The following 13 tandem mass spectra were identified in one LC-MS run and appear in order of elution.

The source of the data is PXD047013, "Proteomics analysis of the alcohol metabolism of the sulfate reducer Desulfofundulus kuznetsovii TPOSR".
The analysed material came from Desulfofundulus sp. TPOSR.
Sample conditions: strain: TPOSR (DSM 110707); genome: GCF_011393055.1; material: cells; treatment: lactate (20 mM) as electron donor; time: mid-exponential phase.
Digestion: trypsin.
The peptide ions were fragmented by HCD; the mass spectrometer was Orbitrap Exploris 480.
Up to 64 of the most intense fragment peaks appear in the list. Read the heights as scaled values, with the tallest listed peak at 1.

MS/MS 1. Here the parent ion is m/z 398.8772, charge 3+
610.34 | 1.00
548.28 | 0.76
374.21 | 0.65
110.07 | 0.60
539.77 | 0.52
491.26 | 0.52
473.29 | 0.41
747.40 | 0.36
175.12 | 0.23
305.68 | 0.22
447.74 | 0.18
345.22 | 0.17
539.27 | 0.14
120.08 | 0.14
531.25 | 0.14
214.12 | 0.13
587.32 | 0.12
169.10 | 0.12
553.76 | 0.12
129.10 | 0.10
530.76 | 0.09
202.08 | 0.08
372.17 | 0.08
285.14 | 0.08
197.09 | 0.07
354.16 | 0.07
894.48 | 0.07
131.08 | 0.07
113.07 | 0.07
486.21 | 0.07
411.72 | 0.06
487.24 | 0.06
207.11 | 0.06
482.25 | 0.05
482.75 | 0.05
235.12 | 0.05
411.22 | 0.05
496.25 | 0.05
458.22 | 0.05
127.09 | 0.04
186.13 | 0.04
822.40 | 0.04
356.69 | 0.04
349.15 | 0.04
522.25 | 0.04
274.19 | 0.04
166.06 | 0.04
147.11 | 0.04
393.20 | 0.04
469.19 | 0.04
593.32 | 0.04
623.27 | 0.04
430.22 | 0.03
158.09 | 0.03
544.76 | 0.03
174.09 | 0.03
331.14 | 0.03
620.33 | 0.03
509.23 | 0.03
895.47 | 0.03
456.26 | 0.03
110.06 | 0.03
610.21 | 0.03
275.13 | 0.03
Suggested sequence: VNSFHHQAVR
Certainty: near certain
Bond coverage: 9 of 9
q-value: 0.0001
Neutral mass: 1193.610 Da
Annotation:
| m/z | ion |
|---|---|
| 175.12 | y(1) |
| 274.19 | y(2) |
| 345.22 | y(3) |
| 473.29 | y(4) |
| 610.34 | y(5) |
| 305.68 | y(5)++ |
| 747.40 | y(6) |
| 374.21 | y(6)++ |
| 894.48 | y(7) |
| 447.74 | y(7)++ |
| 491.26 | y(8)++ |
| 548.28 | y(9)++ |
| 214.12 | b(2) |
| 158.09 | y(1)-NH3 |
| 456.26 | y(4)-NH3 |
| 593.32 | y(5)-NH3 |
| 482.25 | y(8)-H2O++ |
| 482.75 | y(8)-NH3++ |
| 539.27 | y(9)-H2O++ |
| 539.77 | y(9)-NH3++ |
| 197.09 | b(2)-NH3 |
| 186.13 | a(2) |
| 393.20 | p-NH3+++ |
| 174.09 | int(NS-CO) |
| 202.08 | int(NS) |
| 275.13 | int(HH) |
| 285.14 | int(FH) |
| 331.14 | int(NSF-H2O) |
| 349.15 | int(NSF) |
| 354.16 | int(SFH-H2O) |
| 372.17 | int(SFH) |
| 486.21 | int(NSFH) |
| 509.23 | int(SFHH) |
| 110.07 | imm H |
| 120.08 | imm F |

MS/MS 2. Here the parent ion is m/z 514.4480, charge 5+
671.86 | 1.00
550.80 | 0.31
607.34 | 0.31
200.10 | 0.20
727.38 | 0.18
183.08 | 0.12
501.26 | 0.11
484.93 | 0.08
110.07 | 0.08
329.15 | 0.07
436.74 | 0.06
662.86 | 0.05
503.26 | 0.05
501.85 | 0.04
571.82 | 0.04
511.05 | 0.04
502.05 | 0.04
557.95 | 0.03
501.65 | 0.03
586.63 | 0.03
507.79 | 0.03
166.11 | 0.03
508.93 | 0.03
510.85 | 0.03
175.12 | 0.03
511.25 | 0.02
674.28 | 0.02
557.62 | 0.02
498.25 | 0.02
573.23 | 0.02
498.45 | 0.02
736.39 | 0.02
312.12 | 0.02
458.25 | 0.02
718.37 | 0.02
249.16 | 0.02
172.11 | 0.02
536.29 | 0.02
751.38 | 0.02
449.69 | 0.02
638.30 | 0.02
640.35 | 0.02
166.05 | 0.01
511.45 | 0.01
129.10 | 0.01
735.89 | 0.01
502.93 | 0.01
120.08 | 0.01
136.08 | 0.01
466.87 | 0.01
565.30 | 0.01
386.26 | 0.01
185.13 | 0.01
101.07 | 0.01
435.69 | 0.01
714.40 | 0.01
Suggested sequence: RDDDATHSPM[Oxidation]FHQVEGLAVDRR
Certainty: very likely
Bond coverage: 10 of 21
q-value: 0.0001
Neutral mass: 2567.204 Da
Annotation:
| m/z | ion |
|---|---|
| 175.12 | y(1) |
| 166.11 | y(2)++ |
| 458.25 | y(8)++ |
| 507.79 | y(9)++ |
| 571.82 | y(10)++ |
| 640.35 | y(11)++ |
| 557.62 | y(14)+++ |
| 586.63 | y(15)+++ |
| 573.23 | b(5) |
| 674.28 | b(6) |
| 449.69 | b(8)++ |
| 501.65 | p-CH4SO^5 |
| 510.85 | p-H2O^5 |
| 511.05 | p-NH3^5 |
| 101.07 | imm Q |
| 110.07 | imm H |
| 120.08 | imm F |
| 501.85 | p-CH4SO^5 13C |
| 502.05 | p-CH4SO^5 13C2 |
| 511.25 | p-NH3^5 13C |
| 511.45 | p-NH3^5 13C2 |
| 557.95 | y(14)+++ 13C |

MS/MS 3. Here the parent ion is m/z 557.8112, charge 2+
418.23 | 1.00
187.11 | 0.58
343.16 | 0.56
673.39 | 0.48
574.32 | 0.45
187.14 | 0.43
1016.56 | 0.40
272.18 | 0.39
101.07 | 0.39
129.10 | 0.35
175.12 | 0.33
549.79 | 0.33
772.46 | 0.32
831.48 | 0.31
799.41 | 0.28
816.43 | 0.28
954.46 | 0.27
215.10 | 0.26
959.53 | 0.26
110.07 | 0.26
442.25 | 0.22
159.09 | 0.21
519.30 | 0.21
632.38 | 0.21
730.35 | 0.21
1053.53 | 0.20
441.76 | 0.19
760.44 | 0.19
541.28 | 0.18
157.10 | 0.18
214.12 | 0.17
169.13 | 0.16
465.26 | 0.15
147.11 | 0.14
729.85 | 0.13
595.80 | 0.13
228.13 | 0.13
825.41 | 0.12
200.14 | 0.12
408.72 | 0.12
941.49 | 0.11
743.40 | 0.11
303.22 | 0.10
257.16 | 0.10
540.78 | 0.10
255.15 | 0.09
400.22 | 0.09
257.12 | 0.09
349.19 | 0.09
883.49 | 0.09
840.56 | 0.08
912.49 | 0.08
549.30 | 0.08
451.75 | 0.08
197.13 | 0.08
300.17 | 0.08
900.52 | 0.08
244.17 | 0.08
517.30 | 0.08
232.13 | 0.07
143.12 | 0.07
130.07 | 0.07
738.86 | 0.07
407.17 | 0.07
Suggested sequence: DVQVVGVPSSK
Certainty: near certain
Bond coverage: 7 of 10
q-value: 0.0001
Neutral mass: 1113.608 Da
Annotation:
| m/z | ion |
|---|---|
| 147.11 | y(1) |
| 418.23 | y(4) |
| 517.30 | y(5) |
| 574.32 | y(6) |
| 673.39 | y(7) |
| 772.46 | y(8) |
| 900.52 | y(9) |
| 215.10 | b(2) |
| 343.16 | b(3) |
| 129.10 | y(1)-H2O |
| 400.22 | y(4)-H2O |
| 883.49 | y(9)-NH3 |
| 441.76 | y(9)-H2O++ |
| 442.25 | y(9)-NH3++ |
| 187.11 | a(2) |
| 549.30 | p-NH3++ |
| 101.07 | imm Q |

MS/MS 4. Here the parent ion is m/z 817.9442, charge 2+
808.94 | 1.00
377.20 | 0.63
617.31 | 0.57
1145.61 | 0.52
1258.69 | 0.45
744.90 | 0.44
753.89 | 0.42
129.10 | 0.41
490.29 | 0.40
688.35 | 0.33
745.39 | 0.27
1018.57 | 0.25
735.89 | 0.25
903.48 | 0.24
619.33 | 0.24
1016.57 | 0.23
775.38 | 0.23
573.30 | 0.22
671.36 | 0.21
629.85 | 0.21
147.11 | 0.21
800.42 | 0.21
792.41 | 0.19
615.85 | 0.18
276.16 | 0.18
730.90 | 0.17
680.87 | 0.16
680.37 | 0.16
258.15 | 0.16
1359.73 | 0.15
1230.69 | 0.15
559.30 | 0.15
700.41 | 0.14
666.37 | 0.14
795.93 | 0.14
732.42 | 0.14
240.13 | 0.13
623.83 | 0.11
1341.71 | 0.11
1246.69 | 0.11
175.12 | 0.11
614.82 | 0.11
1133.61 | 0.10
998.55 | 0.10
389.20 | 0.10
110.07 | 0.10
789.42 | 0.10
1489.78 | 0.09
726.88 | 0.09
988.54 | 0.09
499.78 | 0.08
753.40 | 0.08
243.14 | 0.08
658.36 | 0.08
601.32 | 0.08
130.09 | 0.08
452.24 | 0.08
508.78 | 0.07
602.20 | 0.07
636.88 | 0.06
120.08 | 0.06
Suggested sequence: MTRIDASKLELTEK
Certainty: near certain
Bond coverage: 11 of 13
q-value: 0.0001
Neutral mass: 1633.874 Da
Annotation:
| m/z | ion |
|---|---|
| 147.11 | y(1) |
| 276.16 | y(2) |
| 377.20 | y(3) |
| 490.29 | y(4) |
| 619.33 | y(5) |
| 732.42 | y(6) |
| 1018.57 | y(9) |
| 1133.61 | y(10) |
| 1246.69 | y(11) |
| 389.20 | b(3) |
| 617.31 | b(5) |
| 688.35 | b(6) |
| 775.38 | b(7) |
| 903.48 | b(8) |
| 452.24 | b(8)++ |
| 1016.57 | b(9) |
| 508.78 | b(9)++ |
| 1145.61 | b(10) |
| 573.30 | b(10)++ |
| 1258.69 | b(11) |
| 629.85 | b(11)++ |
| 1359.73 | b(12) |
| 680.37 | b(12)++ |
| 744.90 | b(13)++ |
| 129.10 | y(1)-H2O |
| 130.09 | y(1)-NH3 |
| 258.15 | y(2)-H2O |
| 601.32 | y(5)-H2O |
| 998.55 | b(9)-H2O |
| 499.78 | b(9)-H2O++ |
| 1341.71 | b(12)-H2O |
| 671.36 | b(12)-H2O++ |
| 735.89 | b(13)-H2O++ |
| 1230.69 | a(11) |
| 808.94 | p-H2O++ |
| 243.14 | int(LE) |
| 680.87 | b(12)++ 13C |

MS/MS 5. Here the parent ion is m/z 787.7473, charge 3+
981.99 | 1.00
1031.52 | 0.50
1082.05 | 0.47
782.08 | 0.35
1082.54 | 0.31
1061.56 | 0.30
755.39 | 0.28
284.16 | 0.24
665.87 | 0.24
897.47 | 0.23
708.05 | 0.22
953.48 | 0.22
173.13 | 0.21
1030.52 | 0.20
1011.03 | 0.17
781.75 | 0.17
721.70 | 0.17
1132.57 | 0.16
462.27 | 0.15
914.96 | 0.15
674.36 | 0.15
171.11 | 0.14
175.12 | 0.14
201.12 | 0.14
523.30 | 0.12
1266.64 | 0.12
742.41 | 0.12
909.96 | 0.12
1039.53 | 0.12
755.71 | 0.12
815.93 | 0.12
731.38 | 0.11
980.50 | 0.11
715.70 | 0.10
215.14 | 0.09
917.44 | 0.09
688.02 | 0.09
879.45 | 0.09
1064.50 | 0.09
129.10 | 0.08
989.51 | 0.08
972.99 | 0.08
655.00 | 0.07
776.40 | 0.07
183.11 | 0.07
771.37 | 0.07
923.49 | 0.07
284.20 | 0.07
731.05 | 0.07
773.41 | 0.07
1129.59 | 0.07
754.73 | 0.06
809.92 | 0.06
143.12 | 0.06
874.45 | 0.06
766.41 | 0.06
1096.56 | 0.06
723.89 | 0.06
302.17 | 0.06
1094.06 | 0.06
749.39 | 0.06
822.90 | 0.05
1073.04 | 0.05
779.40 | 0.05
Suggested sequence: VALTMALSEDREQERELKSR
Certainty: very likely
Bond coverage: 7 of 19
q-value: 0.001
Neutral mass: 2360.220 Da
Annotation:
| m/z | ion |
|---|---|
| 175.12 | y(1) |
| 523.30 | y(8)++ |
| 665.87 | y(10)++ |
| 923.49 | y(15)++ |
| 1039.53 | y(17)++ |
| 731.05 | y(18)+++ |
| 754.73 | y(19)+++ |
| 171.11 | b(2) |
| 284.20 | b(3) |
| 1031.52 | b(10) |
| 1094.06 | b(19)++ |
| 779.40 | y(12)-NH3++ |
| 822.90 | y(13)-NH3++ |
| 879.45 | y(14)-NH3++ |
| 914.96 | y(15)-NH3++ |
| 980.50 | y(16)-NH3++ |
| 1030.52 | y(17)-H2O++ |
| 143.12 | a(2) |
| 781.75 | p-H2O+++ |
| 782.08 | p-NH3+++ |
| 731.38 | y(18)+++ 13C |

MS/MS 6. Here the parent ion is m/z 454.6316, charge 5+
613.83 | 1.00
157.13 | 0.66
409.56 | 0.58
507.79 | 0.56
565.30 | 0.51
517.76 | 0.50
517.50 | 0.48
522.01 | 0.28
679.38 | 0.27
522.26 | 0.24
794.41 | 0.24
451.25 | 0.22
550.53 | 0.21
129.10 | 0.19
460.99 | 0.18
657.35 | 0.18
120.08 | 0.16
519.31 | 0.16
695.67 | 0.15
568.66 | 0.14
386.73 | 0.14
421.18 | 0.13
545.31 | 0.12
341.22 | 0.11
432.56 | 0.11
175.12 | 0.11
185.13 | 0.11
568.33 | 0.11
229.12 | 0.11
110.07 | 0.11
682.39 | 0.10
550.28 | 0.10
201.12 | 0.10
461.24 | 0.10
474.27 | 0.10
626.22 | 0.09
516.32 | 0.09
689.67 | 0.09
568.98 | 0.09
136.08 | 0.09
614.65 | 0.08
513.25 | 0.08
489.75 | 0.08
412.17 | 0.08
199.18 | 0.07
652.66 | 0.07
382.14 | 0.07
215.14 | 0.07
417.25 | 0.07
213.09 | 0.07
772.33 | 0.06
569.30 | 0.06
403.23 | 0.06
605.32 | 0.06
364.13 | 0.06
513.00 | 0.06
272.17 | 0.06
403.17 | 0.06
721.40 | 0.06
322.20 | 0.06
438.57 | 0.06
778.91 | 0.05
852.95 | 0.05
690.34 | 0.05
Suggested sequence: AIEDHFDKSPDLEEQLRAR
Certainty: near certain
Bond coverage: 12 of 18
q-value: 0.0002
Neutral mass: 2268.122 Da
Annotation:
| m/z | ion |
|---|---|
| 175.12 | y(1) |
| 322.20 | y(5)++ |
| 215.14 | y(5)+++ |
| 386.73 | y(6)++ |
| 451.25 | y(7)++ |
| 507.79 | y(8)++ |
| 565.30 | y(9)++ |
| 613.83 | y(10)++ |
| 409.56 | y(10)+++ |
| 657.35 | y(11)++ |
| 438.57 | y(11)+++ |
| 721.40 | y(12)++ |
| 778.91 | y(13)++ |
| 652.66 | y(16)+++ |
| 695.67 | y(17)+++ |
| 185.13 | b(2) |
| 605.32 | y(10)-NH3++ |
| 157.13 | a(2) |
| 201.12 | int(DL-CO) |
| 213.09 | int(PD) |
| 229.12 | int(DL) |
| 364.13 | int(EDH-H2O) |
| 382.14 | int(EDH) |
| 110.07 | imm H |
| 120.08 | imm F |

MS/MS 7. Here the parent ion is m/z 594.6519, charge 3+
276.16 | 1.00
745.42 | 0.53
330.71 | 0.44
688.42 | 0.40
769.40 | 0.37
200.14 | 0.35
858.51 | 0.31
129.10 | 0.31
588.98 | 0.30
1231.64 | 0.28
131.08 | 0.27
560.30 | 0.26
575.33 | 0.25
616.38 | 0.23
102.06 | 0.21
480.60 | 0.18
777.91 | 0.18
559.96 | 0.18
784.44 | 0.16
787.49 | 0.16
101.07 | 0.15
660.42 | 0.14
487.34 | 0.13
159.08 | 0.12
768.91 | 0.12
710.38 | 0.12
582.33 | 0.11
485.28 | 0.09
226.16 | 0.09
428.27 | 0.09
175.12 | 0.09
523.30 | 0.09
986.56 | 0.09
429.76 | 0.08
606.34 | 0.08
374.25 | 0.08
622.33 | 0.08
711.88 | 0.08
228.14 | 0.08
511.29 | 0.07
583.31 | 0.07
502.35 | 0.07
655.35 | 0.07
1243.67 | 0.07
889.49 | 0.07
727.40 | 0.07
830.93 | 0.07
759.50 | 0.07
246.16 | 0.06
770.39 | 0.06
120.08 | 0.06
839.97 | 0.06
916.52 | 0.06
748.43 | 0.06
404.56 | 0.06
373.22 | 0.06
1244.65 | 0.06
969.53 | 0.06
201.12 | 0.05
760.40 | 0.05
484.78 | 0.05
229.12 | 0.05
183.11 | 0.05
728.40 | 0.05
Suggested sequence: NIDIDRYIIDGRYR
Certainty: very likely
Bond coverage: 5 of 13
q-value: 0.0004
Neutral mass: 1780.934 Da
Annotation:
| m/z | ion |
|---|---|
| 175.12 | y(1) |
| 276.16 | y(4)++ |
| 606.34 | y(9)++ |
| 480.60 | y(11)+++ |
| 777.91 | y(12)++ |
| 228.14 | b(2) |
| 1231.64 | b(10) |
| 711.88 | y(11)-NH3++ |
| 768.91 | y(12)-H2O++ |
| 769.40 | y(12)-NH3++ |
| 200.14 | a(2) |
| 588.98 | p-NH3+++ |

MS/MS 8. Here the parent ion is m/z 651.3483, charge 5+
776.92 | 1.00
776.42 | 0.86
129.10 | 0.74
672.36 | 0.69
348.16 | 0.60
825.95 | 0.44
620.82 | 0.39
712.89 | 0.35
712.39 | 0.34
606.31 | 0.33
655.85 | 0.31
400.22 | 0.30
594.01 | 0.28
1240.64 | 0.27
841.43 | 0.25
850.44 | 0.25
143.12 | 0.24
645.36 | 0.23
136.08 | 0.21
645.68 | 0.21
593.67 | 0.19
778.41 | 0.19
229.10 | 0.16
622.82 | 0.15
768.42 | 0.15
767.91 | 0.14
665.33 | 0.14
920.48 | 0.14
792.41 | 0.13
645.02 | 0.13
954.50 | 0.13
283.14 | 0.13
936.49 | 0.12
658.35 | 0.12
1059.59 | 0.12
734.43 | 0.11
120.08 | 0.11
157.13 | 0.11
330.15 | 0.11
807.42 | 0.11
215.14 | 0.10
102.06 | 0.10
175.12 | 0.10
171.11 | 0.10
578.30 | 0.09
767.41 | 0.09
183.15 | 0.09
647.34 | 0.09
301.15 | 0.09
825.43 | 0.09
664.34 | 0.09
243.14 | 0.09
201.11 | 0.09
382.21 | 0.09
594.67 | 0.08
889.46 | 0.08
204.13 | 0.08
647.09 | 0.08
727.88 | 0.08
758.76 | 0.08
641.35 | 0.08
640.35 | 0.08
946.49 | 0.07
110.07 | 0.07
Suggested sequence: GIEDAKKNM[Oxidation]IQVPLSGTTIPHEVIGEFGAGK
Certainty: very likely
Bond coverage: 9 of 30
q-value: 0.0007
Neutral mass: 3251.705 Da
Annotation:
| m/z | ion |
|---|---|
| 204.13 | y(2) |
| 665.33 | y(7) |
| 778.41 | y(8) |
| 1240.64 | y(12) |
| 620.82 | y(12)++ |
| 727.88 | y(14)++ |
| 850.44 | y(17)++ |
| 171.11 | b(2) |
| 622.82 | b(11)++ |
| 672.36 | b(12)++ |
| 129.10 | y(1)-H2O |
| 841.43 | y(17)-H2O++ |
| 768.42 | b(14)-H2O++ |
| 143.12 | a(2) |
| 102.06 | imm E |
| 110.07 | imm H |
| 120.08 | imm F |

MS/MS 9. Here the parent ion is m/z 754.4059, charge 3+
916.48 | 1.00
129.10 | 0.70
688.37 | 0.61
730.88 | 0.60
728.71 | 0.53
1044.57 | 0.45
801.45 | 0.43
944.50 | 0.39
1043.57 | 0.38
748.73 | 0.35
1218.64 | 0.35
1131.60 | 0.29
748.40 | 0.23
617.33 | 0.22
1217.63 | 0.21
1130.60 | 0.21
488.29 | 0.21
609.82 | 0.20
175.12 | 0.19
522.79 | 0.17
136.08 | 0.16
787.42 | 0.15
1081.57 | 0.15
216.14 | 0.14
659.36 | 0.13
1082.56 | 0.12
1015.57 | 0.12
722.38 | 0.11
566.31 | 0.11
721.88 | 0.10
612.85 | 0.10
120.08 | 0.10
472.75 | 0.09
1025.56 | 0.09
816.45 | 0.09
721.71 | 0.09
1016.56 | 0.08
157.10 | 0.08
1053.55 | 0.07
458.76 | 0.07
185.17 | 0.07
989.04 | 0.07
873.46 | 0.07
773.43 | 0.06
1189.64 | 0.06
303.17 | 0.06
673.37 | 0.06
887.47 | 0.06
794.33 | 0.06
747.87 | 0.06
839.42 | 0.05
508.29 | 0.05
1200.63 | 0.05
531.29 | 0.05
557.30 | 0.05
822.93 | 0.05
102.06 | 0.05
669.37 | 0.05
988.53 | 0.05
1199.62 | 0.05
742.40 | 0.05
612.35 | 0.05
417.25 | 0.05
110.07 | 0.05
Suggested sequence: VGEGGRLFGAVSSKDIAEALER
Certainty: near certain
Bond coverage: 17 of 21
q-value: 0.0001
Neutral mass: 2260.196 Da
Annotation:
| m/z | ion |
|---|---|
| 175.12 | y(1) |
| 417.25 | y(3) |
| 488.29 | y(4) |
| 617.33 | y(5) |
| 688.37 | y(6) |
| 801.45 | y(7) |
| 916.48 | y(8) |
| 1044.57 | y(9) |
| 522.79 | y(9)++ |
| 1131.60 | y(10) |
| 566.31 | y(10)++ |
| 1218.64 | y(11) |
| 609.82 | y(11)++ |
| 659.36 | y(12)++ |
| 988.53 | y(19)++ |
| 1081.57 | y(21)++ |
| 157.10 | b(2) |
| 669.37 | b(7) |
| 816.45 | b(8) |
| 873.46 | b(9) |
| 944.50 | b(10) |
| 472.75 | b(10)++ |
| 1043.57 | b(11) |
| 1130.60 | b(12) |
| 1217.63 | b(13) |
| 673.37 | b(14)++ |
| 730.88 | b(15)++ |
| 787.42 | b(16)++ |
| 822.93 | b(17)++ |
| 887.47 | b(18)++ |
| 557.30 | y(10)-H2O++ |
| 1200.63 | y(11)-H2O |
| 1025.56 | b(11)-H2O |
| 1199.62 | b(13)-H2O |
| 721.88 | b(15)-H2O++ |
| 129.10 | a(2) |
| 1015.57 | a(11) |
| 1189.64 | a(13) |
| 748.40 | p-H2O+++ |
| 748.73 | p-NH3+++ |
| 216.14 | int(SK) |
| 303.17 | int(SSK) |
| 102.06 | imm E |
| 120.08 | imm F |
| 722.38 | b(15)-H2O++ 13C |

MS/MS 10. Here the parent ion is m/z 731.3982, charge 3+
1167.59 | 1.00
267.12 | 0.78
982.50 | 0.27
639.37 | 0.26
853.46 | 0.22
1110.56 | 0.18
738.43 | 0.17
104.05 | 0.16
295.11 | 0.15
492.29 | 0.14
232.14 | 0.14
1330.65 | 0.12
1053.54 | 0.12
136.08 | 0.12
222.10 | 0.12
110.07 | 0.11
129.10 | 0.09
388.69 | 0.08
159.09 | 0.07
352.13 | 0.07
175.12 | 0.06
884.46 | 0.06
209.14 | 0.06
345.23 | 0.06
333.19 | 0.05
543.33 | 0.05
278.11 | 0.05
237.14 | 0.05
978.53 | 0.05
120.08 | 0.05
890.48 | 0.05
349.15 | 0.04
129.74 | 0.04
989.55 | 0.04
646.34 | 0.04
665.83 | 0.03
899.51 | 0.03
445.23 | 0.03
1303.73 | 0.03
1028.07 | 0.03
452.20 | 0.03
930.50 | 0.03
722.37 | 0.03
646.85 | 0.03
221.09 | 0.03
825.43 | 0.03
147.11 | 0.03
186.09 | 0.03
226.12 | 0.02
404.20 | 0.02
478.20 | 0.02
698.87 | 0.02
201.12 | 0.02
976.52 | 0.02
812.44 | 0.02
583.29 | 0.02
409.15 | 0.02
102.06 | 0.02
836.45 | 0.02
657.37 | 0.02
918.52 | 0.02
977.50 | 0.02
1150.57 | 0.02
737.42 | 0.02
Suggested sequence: HVDSTVHLFEKWGLPIWK
Certainty: very likely
Bond coverage: 8 of 17
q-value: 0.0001
Neutral mass: 2191.173 Da
Annotation:
| m/z | ion |
|---|---|
| 147.11 | y(1) |
| 333.19 | y(2) |
| 543.33 | y(4) |
| 1303.73 | y(10) |
| 978.53 | y(16)++ |
| 1028.07 | y(17)++ |
| 237.14 | b(2) |
| 388.69 | b(7)++ |
| 445.23 | b(8)++ |
| 583.29 | b(10)++ |
| 825.43 | b(14)++ |
| 930.50 | b(16)++ |
| 129.10 | y(1)-H2O |
| 209.14 | a(2) |
| 102.06 | imm E |
| 110.07 | imm H |
| 120.08 | imm F |
| 159.09 | imm W |

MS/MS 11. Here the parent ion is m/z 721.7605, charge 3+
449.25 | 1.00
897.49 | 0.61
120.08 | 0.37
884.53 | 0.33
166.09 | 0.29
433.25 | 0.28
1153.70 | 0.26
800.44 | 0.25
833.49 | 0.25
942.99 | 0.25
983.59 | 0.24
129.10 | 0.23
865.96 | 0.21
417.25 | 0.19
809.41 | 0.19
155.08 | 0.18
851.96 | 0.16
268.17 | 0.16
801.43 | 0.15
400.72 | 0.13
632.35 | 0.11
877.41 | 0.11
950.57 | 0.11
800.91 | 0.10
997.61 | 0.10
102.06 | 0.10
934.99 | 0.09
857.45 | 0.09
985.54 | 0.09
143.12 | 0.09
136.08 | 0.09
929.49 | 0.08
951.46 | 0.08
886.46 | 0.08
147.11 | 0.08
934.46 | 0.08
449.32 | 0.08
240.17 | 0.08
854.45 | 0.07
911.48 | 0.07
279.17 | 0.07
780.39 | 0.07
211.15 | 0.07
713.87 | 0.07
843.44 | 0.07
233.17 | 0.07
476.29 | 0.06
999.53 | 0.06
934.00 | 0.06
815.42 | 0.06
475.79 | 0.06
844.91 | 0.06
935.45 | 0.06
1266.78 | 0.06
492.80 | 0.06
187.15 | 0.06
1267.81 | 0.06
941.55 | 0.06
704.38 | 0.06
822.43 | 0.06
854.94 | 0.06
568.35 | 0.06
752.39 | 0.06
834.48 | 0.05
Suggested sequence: VGLPKFLEVIGLPPAPQM[Oxidation]IK
Certainty: very likely
Bond coverage: 7 of 19
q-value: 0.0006
Neutral mass: 2162.260 Da
Annotation:
| m/z | ion |
|---|---|
| 147.11 | y(1) |
| 632.35 | y(5) |
| 800.44 | y(7) |
| 400.72 | y(7)++ |
| 897.49 | y(8) |
| 449.25 | y(8)++ |
| 884.53 | b(8) |
| 983.59 | b(9) |
| 1153.70 | b(11) |
| 1266.78 | b(12) |
| 833.49 | y(8)-CH4SO |
| 417.25 | y(8)-CH4SO++ |
| 568.35 | b(11)-H2O++ |
| 129.10 | a(2) |
| 211.15 | int(LP) |
| 268.17 | int(GLP) |
| 102.06 | imm E |
| 120.08 | imm F |

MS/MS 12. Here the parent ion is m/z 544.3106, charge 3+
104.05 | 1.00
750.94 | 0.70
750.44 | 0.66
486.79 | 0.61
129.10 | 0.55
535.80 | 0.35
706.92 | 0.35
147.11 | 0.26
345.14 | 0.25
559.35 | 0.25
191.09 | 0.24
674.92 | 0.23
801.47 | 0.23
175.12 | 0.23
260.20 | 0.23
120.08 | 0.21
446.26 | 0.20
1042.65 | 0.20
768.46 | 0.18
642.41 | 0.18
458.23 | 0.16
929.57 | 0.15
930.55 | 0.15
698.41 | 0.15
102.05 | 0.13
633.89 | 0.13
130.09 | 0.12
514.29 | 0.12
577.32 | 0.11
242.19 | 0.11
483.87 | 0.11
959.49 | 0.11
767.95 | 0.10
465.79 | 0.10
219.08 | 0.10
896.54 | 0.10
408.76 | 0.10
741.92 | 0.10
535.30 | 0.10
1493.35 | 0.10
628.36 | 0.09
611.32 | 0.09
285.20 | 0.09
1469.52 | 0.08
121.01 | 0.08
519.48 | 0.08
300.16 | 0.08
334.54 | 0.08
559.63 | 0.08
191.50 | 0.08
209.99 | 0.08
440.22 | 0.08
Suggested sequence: MSEQLLKEILGELK
Certainty: near certain
Bond coverage: 11 of 13
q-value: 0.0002
Neutral mass: 1629.910 Da
Annotation:
| m/z | ion |
|---|---|
| 147.11 | y(1) |
| 260.20 | y(2) |
| 446.26 | y(4) |
| 559.35 | y(5) |
| 801.47 | y(7) |
| 929.57 | y(8) |
| 1042.65 | y(9) |
| 642.41 | y(11)++ |
| 706.92 | y(12)++ |
| 750.44 | y(13)++ |
| 219.08 | b(2) |
| 959.49 | b(8) |
| 129.10 | y(1)-H2O |
| 130.09 | y(1)-NH3 |
| 242.19 | y(2)-H2O |
| 633.89 | y(11)-NH3++ |
| 698.41 | y(12)-NH3++ |
| 741.92 | y(13)-NH3++ |
| 191.09 | a(2) |
| 345.14 | int(SEQ) |
| 458.23 | int(SEQL) |
| 102.05 | imm E |
| 104.05 | imm M |
| 750.94 | y(13)++ 13C |

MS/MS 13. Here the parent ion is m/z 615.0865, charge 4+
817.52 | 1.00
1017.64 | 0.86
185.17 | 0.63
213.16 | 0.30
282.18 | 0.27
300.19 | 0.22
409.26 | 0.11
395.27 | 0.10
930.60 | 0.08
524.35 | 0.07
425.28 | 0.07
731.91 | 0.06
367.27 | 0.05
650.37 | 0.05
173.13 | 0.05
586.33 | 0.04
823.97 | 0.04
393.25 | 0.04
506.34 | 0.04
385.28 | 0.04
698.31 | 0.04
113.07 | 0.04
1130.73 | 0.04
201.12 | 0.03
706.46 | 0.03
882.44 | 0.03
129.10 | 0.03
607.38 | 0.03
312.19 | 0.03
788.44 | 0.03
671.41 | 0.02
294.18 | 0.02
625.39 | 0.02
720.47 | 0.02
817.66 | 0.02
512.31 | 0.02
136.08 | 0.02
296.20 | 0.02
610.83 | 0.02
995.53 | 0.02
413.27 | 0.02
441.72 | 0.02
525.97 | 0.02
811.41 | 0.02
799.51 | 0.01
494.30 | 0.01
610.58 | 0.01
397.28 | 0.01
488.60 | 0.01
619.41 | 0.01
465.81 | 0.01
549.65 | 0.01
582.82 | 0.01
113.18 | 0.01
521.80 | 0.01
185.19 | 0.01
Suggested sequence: ERPEDAIALYKELVEEAIGRR
Certainty: very likely
Bond coverage: 8 of 20
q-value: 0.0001
Neutral mass: 2456.317 Da
Annotation:
| m/z | ion |
|---|---|
| 521.80 | y(9)++ |
| 586.33 | y(10)++ |
| 650.37 | y(11)++ |
| 731.91 | y(12)++ |
| 788.44 | y(13)++ |
| 525.97 | y(13)+++ |
| 823.97 | y(14)++ |
| 549.65 | y(14)+++ |
| 582.82 | y(20)++++ |
| 698.31 | b(6) |
| 811.41 | b(7) |
| 882.44 | b(8) |
| 441.72 | b(8)++ |
| 995.53 | b(9) |
| 610.58 | p-H2O++++ |
| 610.83 | p-NH3++++ |
| 136.08 | imm Y |
Apparently also in the isolation window: VISIPTLIVFK, charge 2, m/z 615.40; its peaks: b(2) 213.16, y(2) 294.18, b(3) 300.19, y(3) 393.25, b(4) 413.27, y(4) 506.34, y(5) 619.41, y(6) 720.47, y(7) 817.52, y(8) 930.60, y(9) 1017.64